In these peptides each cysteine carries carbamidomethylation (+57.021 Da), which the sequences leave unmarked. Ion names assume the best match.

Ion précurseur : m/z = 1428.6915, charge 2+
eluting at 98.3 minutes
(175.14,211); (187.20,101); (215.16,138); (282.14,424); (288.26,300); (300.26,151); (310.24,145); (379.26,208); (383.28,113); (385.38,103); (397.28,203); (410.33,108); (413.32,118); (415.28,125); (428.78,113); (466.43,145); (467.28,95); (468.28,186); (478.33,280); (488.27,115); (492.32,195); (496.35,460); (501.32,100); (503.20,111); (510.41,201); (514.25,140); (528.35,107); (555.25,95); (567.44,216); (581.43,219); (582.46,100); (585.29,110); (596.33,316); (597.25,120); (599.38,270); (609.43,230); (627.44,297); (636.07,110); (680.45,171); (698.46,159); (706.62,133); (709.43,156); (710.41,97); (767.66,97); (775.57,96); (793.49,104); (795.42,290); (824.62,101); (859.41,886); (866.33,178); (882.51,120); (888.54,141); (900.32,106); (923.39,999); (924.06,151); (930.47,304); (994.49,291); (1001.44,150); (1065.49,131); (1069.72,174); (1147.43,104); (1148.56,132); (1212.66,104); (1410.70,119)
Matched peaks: y1 = 175.14 | y2 = 288.26 | y7 = 923.39 | y8 = 994.49 | y9 = 1065.49 | y10 = 1212.66 | y15++ = 930.47 | b2 = 187.20 | b3 = 300.26 | b4 = 413.32 | b6 = 627.44 | b7 = 698.46 | b3-H2O = 282.14 | b5-H2O = 496.35 | b6-H2O = 609.43 | b7-H2O = 680.45 | b9-H2O = 882.51 | a6 = 599.38 | b5 or y4-H2O = 514.25
Shortlist:
#1 VSLITLASDPELYNQFAAPM(ox)M(ox)EDLR [very strong]
PTMs: oxidation on M20 and oxidation on M21; Molecular formula: C125H198N30O42S2; Calculated mass: 2855.3721 Da; Explained intensity: 41%; Backbone bonds with an ion: 12 of 24

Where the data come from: Sample details: organism: Salmonella enterica serovar Typhimurium; material: cells; medium: M9CA medium with glucose. The peptides result from digestion with trypsin. Measured on Orbitrap Fusion Lumos. Fragments were measured at unit resolution, so match them within 0.5 m/z.